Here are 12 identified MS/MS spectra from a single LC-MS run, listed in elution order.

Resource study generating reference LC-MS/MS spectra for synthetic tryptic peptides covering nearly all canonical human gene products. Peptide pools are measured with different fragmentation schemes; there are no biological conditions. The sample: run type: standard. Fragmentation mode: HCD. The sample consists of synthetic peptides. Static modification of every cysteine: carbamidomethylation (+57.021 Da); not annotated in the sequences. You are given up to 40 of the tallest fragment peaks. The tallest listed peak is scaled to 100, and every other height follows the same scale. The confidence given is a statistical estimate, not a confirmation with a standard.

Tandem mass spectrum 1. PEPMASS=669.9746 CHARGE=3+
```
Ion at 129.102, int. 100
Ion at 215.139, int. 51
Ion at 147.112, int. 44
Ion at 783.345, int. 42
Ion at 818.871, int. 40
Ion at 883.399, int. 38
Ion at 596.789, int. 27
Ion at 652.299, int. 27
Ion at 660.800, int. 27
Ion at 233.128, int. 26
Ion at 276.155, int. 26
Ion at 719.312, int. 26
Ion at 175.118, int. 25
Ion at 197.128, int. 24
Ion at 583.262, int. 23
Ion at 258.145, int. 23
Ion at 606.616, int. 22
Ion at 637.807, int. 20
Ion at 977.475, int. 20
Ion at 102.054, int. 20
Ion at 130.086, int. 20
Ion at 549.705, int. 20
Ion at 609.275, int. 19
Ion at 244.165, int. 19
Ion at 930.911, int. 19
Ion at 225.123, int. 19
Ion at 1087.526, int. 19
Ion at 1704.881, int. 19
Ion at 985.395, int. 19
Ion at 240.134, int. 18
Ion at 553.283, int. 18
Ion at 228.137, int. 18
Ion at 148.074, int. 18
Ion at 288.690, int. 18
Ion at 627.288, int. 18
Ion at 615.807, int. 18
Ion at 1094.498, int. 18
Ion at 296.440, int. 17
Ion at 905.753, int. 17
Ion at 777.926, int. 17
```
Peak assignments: 147.112 (y1+ +K); 276.155 (y2+ +E); 719.312 (y12++); 783.345 (y13++ +K); 818.871 (y14++ +A); 883.399 (y15++ +E); 129.102 (y1-H2O+); 130.086 (y1-NH3+); 258.145 (y2-H2O+); 225.123 (b2-H2O+); 102.054 (a1+); 215.139 (a2+)
Proposed sequence: ELEAKARPQSSCDMEEK 0.90

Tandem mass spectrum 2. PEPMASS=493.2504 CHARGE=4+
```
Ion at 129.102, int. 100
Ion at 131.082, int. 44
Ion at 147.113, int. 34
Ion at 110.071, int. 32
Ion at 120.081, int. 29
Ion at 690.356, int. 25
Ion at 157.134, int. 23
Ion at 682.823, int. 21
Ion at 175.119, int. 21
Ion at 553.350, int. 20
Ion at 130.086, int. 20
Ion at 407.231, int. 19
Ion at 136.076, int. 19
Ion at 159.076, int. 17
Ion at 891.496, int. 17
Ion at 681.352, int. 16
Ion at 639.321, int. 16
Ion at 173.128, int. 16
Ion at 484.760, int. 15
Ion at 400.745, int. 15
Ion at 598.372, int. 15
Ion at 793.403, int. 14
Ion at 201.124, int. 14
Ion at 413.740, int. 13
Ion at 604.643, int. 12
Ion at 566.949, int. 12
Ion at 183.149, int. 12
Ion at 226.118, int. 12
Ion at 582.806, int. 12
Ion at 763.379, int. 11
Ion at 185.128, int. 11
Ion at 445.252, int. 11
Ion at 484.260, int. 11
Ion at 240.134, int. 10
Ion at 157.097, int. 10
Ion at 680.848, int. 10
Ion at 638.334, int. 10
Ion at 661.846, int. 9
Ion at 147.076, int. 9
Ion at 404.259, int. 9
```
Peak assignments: 147.113 (y1+ +K); 407.231 (y3+ +PY); 793.403 (y6+ +EEK); 680.848 (y11++); 566.949 (y14+++ +NSH); 604.643 (y15+++ +L); 159.076 (b2+ +SA); 129.102 (y1-H2O+); 130.086 (y1-NH3+); 147.076 (y2-NH3++); 131.082 (a2+); 110.071 (imm H); 136.076 (imm Y); 681.352 (y11++ 13C)
Proposed sequence: SALNSHSMVHIEEKPYK 0.90

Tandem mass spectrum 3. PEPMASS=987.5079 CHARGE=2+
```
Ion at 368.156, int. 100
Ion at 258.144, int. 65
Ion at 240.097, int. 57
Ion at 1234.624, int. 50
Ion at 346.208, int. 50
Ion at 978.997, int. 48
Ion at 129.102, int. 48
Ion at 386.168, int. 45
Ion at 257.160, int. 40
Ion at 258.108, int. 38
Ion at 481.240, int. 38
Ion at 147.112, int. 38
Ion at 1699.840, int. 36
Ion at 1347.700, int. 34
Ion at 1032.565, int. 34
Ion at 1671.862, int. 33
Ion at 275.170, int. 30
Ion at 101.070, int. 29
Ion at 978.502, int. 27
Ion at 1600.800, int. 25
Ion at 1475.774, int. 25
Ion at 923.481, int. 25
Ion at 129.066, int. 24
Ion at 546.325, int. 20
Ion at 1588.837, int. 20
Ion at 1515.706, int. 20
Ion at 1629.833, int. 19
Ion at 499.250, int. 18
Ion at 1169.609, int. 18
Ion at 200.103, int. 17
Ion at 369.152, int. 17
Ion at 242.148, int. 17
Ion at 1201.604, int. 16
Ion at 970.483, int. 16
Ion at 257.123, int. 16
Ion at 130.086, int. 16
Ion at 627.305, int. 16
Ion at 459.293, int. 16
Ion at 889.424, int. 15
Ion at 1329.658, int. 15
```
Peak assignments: 147.112 (y1+ +K); 275.170 (y2+ +Q); 346.208 (y3+ +A); 459.293 (y4+ +L); 546.325 (y5+ +S); 1032.565 (y9+); 1234.624 (y11+ +SD); 1347.700 (y12+ +I); 1475.774 (y13+ +Q); 1588.837 (y14+ +L); 258.108 (b2+ +EQ); 386.168 (b3+ +Q); 499.250 (b4+ +L); 627.305 (b5+ +Q); 1515.706 (b13+); 1699.840 (b15+ +LA); 129.102 (y1-H2O+); 130.086 (y1-NH3+); 257.160 (y2-H2O+); 258.144 (y2-NH3+); 240.097 (b2-H2O+); 368.156 (b3-H2O+); 481.240 (b4-H2O+); 978.502 (precursor-H2O++); 978.997 (precursor-NH3++); 200.103 (int. AQ); 242.148 (int. QL); 257.123 (int. QQ); 101.070 (imm Q)
Proposed sequence: EQQLQISDRVCASLAQK 0.99

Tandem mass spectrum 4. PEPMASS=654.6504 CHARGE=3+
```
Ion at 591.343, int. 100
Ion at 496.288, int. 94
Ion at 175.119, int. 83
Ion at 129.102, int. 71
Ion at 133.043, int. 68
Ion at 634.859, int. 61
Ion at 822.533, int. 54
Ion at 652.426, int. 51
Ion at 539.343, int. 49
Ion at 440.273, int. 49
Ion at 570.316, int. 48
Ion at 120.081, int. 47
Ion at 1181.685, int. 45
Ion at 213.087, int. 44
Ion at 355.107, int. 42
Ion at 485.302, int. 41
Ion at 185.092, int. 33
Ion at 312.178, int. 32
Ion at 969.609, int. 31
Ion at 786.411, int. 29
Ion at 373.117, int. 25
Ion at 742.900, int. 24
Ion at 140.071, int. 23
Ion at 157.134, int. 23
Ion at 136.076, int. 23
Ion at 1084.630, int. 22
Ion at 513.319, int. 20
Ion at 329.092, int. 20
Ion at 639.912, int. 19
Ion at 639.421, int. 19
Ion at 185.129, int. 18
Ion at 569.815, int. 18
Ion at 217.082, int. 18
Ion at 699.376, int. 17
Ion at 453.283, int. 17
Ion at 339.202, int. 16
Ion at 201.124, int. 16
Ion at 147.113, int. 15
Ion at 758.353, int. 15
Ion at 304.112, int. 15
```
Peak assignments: 175.119 (y1+ +R); 312.178 (y2+ +H); 440.273 (y3+ +K); 539.343 (y4+ +V); 652.426 (y5+ +L); 822.533 (y7+ +GL); 969.609 (y8+ +F); 485.302 (y8++); 1084.630 (y9+ +D); 1181.685 (y10+ +P); 591.343 (y10++); 634.859 (y11++ +S); 699.376 (y12++ +E); 742.900 (y13++ +S); 786.411 (y14++ +S); 213.087 (b2-H2O+); 373.117 (b3-H2O+); 185.092 (int. SP); 217.082 (int. SE); 304.112 (int. SSE); 120.081 (imm F); 133.043 (imm C(cam))
Proposed sequence: ETCSSESPDFGLLVKHR 0.99

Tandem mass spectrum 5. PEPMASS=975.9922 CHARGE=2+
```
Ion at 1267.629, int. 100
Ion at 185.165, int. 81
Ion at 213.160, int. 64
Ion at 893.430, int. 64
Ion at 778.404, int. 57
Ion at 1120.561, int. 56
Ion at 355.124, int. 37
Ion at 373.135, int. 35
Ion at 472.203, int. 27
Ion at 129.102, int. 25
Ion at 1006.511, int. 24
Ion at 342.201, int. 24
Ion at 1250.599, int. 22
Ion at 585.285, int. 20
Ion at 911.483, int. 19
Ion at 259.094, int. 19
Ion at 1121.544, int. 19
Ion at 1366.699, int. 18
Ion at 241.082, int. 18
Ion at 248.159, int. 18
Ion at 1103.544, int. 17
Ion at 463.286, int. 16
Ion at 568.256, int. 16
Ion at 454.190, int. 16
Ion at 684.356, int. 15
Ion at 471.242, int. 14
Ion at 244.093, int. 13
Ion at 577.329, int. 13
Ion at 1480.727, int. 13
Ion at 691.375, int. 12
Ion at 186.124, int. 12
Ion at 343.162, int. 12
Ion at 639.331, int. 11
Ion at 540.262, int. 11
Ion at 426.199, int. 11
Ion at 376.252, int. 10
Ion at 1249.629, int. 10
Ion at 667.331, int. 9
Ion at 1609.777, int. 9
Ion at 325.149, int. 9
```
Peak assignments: 248.159 (y2+ +TK); 376.252 (y3+ +K); 463.286 (y4+ +S); 577.329 (y5+ +N); 691.375 (y6+ +N); 778.404 (y7+ +S); 893.430 (y8+ +D); 1006.511 (y9+ +I); 1120.561 (y10+ +N); 1267.629 (y11+ +F); 1366.699 (y12+ +V); 1480.727 (y13+ +N); 1609.777 (y14+ +E); 213.160 (b2+ +LV); 342.201 (b3+ +E); 471.242 (b4+ +E); 585.285 (b5+ +N); 684.356 (b6+ +V); 129.102 (y1-H2O+); 1103.544 (y10-NH3+); 1249.629 (y11-H2O+); 1250.599 (y11-NH3+); 568.256 (b5-NH3+); 667.331 (b6-NH3+); 185.165 (a2+); 241.082 (int. EE-H2O); 244.093 (int. EN); 259.094 (int. EE); 325.149 (int. ENV-H2O); 343.162 (int. ENV); 355.124 (int. EEN-H2O); 373.135 (int. EEN); 472.203 (int. VEEN)
Proposed sequence: LVEENVFNIDSNNSKTK 0.99

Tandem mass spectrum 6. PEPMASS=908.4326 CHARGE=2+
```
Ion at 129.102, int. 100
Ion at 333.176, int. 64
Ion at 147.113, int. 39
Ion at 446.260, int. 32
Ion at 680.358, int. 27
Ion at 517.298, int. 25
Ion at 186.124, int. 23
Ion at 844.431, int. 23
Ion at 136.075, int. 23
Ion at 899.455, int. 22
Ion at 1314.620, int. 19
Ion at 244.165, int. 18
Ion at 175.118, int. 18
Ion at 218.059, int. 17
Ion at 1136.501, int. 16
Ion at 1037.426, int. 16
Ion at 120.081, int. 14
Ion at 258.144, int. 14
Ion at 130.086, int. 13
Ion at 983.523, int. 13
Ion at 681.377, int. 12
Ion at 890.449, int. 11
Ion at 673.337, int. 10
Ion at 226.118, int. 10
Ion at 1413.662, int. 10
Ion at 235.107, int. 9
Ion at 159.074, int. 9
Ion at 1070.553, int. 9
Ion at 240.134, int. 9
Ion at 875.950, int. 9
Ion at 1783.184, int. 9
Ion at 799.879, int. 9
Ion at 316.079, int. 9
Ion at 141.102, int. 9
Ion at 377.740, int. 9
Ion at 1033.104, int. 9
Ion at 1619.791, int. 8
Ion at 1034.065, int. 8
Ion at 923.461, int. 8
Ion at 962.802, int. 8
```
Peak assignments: 147.113 (y1+ +K); 333.176 (y3+ +GE); 446.260 (y4+ +I); 517.298 (y5+ +A); 680.358 (y6+ +Y); 983.523 (y9+ +GFV); 1070.553 (y10+ +S); 1314.620 (y12+ +DE); 186.124 (b2+ +GK); 1037.426 (b10+); 1136.501 (b11+ +V); 129.102 (y1-H2O+); 130.086 (y1-NH3+); 258.144 (y2-H2O+); 226.118 (b3-NH3+); 218.059 (int. GC); 235.107 (int. YA); 120.081 (imm F); 136.075 (imm Y)
Proposed sequence: GKGCVDESGFVYAIGEK 0.99

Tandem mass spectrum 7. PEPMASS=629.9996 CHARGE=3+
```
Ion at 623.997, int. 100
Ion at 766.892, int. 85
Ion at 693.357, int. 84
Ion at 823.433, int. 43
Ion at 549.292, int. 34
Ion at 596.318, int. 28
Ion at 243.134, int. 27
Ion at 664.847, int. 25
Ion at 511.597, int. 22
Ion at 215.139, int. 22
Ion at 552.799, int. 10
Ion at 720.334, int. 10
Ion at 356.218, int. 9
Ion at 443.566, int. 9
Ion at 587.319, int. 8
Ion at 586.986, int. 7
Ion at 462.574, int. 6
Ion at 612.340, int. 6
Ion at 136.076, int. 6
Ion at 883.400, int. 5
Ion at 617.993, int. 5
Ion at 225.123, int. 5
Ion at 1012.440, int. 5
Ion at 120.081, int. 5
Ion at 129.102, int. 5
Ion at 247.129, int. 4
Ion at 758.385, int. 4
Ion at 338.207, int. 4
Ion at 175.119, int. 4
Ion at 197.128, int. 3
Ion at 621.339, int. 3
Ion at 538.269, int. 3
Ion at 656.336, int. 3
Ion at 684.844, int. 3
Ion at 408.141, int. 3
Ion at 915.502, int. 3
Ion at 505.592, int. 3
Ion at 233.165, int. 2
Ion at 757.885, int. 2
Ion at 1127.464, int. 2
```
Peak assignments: 175.119 (y1+ +R); 552.799 (y10++); 596.318 (y11++ +S); 664.847 (y12++ +H); 693.357 (y13++ +G); 766.892 (y14++ +F); 511.597 (y14+++); 823.433 (y15++ +L); 549.292 (y15+++); 586.986 (y16+++ +L); 243.134 (b2+ +EL); 356.218 (b3+ +L); 656.336 (y12-NH3++); 684.844 (y13-NH3++); 757.885 (y14-H2O++); 225.123 (b2-H2O+); 338.207 (b3-H2O+); 215.139 (a2+); 623.997 (precursor-H2O+++); 120.081 (imm F); 587.319 (y16+++ 13C); 758.385 (y14-H2O++ 13C)
Proposed sequence: ELLFGHSASVTCLARAR 0.90

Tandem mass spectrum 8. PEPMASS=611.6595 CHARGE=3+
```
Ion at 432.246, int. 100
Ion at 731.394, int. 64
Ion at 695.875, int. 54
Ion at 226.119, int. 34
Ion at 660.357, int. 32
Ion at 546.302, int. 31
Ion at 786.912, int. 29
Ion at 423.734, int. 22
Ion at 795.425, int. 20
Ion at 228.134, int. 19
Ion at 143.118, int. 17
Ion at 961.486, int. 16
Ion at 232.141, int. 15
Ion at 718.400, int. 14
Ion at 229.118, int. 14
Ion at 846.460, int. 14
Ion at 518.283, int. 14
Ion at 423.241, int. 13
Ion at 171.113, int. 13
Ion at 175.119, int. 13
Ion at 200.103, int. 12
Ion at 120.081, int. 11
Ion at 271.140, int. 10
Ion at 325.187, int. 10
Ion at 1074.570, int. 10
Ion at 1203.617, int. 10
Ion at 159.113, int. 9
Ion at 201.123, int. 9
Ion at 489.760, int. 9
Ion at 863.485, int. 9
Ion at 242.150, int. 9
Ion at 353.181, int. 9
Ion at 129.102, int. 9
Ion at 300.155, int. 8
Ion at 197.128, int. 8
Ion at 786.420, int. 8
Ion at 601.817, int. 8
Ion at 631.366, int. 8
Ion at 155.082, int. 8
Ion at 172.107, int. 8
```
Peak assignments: 175.119 (y1+ +R); 232.141 (y2+ +G); 863.485 (y7+); 432.246 (y7++); 489.760 (y8++ +D); 546.302 (y9++ +L); 660.357 (y11++ +VE); 695.875 (y12++ +A); 731.394 (y13++ +A); 795.425 (y14++ +Q); 518.283 (y4-NH3+); 631.366 (y5-NH3+); 718.400 (y6-NH3+); 846.460 (y7-NH3+); 423.241 (y7-H2O++); 423.734 (y7-NH3++); 961.486 (y8-NH3+); 1074.570 (y9-NH3+); 1203.617 (y10-NH3+); 601.817 (y10-H2O++); 786.420 (y14-H2O++); 786.912 (y14-NH3++); 226.119 (b3-H2O+); 143.118 (int. AV-CO); 171.113 (int. AV); 172.107 (int. QA-CO); 200.103 (int. QA); 201.123 (int. SL); 228.134 (int. VQ); 229.118 (int. VE); 242.150 (int. AAV); 271.140 (int. QAA); 300.155 (int. AVE); 120.081 (imm F)
Proposed sequence: GSVQAAVELDQSLFRGR 0.99

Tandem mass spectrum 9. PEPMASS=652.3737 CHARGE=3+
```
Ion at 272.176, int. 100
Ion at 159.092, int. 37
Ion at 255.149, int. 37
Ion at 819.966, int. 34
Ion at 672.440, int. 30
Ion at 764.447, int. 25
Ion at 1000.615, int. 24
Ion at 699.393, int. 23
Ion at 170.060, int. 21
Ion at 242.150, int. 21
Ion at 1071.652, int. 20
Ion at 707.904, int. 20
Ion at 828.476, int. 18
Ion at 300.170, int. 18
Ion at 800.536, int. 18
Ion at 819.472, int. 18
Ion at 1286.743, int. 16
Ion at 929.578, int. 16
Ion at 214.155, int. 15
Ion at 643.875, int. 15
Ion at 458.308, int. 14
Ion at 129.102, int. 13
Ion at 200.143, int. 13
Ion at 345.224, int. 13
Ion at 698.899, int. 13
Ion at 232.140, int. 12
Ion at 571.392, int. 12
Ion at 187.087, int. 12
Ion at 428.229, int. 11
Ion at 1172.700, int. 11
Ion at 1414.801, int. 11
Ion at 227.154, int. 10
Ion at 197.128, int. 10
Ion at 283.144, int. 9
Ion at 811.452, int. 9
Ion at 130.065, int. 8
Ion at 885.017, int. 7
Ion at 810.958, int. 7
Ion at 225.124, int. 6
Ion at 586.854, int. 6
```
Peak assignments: 232.140 (y2+ +GR); 345.224 (y3+ +L); 458.308 (y4+ +L); 571.392 (y5+ +L); 672.440 (y6+ +T); 800.536 (y7+ +K); 929.578 (y8+ +E); 1000.615 (y9+ +A); 1071.652 (y10+ +A); 1172.700 (y11+ +T); 586.854 (y11++); 1286.743 (y12+ +N); 643.875 (y12++); 1414.801 (y13+ +Q); 707.904 (y13++); 764.447 (y14++ +I); 828.476 (y15++ +Q); 885.017 (y16++ +I); 300.170 (b2+ +WI); 428.229 (b3+ +Q); 698.899 (y13-H2O++); 699.393 (y13-NH3++); 819.472 (y15-H2O++); 819.966 (y15-NH3++); 272.176 (a2+); 214.155 (int. IQ-CO); 242.150 (int. IQ); 159.092 (imm W)
Proposed sequence: WIQIQNTAAEKTLLLGR 0.99

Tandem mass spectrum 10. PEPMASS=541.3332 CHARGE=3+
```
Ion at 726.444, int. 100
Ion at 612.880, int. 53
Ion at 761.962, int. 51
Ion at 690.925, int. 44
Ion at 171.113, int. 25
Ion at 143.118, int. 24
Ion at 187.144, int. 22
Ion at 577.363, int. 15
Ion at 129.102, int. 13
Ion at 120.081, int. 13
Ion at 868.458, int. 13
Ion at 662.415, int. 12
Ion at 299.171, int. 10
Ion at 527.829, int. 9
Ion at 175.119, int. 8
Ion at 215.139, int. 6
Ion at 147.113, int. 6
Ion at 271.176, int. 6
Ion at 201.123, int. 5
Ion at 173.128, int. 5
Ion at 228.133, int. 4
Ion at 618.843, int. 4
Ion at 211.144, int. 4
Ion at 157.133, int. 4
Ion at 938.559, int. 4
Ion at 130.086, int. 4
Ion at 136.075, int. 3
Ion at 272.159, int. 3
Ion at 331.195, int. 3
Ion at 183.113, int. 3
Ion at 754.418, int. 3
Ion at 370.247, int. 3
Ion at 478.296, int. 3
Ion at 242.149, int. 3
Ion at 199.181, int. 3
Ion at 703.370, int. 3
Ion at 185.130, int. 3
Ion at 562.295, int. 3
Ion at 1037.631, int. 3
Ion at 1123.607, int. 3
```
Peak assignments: 175.119 (y1+ +R); 478.296 (y9++); 527.829 (y10++ +V); 577.363 (y11++ +V); 612.880 (y12++ +A); 662.415 (y13++ +V); 690.925 (y14++ +G); 726.444 (y15++ +A); 761.962 (y16++ +A); 171.113 (b2+ +VA); 242.149 (b3+ +A); 299.171 (b4+ +G); 271.176 (y2-NH3+); 938.559 (y9-NH3+); 1037.631 (y10-NH3+); 143.118 (a2+); 157.133 (int. AL-CO); 185.130 (int. AL); 228.133 (int. AGV)
Proposed sequence: VAAGVAVVARGAQALLR 0.99

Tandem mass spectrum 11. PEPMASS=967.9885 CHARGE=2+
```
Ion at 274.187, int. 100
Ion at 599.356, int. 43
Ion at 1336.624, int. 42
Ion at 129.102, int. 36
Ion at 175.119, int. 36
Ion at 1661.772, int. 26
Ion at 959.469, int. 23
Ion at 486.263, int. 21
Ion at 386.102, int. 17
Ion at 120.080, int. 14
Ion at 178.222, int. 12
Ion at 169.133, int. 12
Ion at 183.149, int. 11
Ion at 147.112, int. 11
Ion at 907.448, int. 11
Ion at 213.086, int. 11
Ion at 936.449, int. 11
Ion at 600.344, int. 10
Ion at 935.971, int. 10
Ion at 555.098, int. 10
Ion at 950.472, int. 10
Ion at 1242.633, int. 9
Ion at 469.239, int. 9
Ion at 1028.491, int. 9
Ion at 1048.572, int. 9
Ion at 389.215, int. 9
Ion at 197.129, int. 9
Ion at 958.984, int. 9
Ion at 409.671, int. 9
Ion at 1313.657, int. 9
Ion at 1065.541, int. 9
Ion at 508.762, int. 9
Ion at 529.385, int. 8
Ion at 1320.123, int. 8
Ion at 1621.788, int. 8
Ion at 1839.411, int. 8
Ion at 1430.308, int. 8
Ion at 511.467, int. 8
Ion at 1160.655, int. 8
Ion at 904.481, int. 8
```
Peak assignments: 175.119 (y1+ +R); 274.187 (y2+ +V); 389.215 (y3+ +D); 486.263 (y4+ +P); 599.356 (y5+ +I); 907.448 (b9+); 1336.624 (b12+ +WQD); 1661.772 (b15+ +IPD); 469.239 (y4-NH3+); 958.984 (precursor-H2O++); 959.469 (precursor-NH3++); 213.086 (int. PD); 120.080 (imm F)
Proposed sequence: SARGSTFSLWQDIPDVR 0.90

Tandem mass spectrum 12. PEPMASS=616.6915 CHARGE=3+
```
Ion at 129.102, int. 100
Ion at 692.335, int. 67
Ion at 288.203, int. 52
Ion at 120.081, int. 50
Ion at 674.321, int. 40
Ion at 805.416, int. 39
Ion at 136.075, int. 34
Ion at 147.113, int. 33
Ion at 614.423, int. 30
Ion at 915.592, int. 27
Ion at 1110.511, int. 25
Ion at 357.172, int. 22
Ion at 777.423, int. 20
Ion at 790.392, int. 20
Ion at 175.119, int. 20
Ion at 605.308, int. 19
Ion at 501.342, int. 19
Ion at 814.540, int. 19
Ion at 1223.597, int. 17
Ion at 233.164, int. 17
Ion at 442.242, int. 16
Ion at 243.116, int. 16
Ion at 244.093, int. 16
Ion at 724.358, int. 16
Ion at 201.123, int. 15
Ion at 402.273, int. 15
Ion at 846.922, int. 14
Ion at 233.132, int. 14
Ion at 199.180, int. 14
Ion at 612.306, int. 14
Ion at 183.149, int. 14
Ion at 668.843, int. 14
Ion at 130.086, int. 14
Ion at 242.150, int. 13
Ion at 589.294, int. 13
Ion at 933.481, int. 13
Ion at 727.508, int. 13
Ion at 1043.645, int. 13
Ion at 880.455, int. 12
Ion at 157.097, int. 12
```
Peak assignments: 147.113 (y1+ +K); 402.273 (y4+ +AAL); 501.342 (y5+ +V); 614.423 (y6+ +I); 727.508 (y7+ +L); 814.540 (y8+ +S); 915.592 (y9+ +T); 1043.645 (y10+ +Q); 442.242 (b4+); 605.308 (b5+ +Y); 692.335 (b6+ +S); 805.416 (b7+ +I); 933.481 (b8+ +Q); 129.102 (y1-H2O+); 130.086 (y1-NH3+); 674.321 (b6-H2O+); 777.423 (a7+); 201.123 (int. SI); 242.150 (int. IQ); 136.075 (imm Y)
Proposed sequence: RGDLYSIQTSLIVAALK 0.99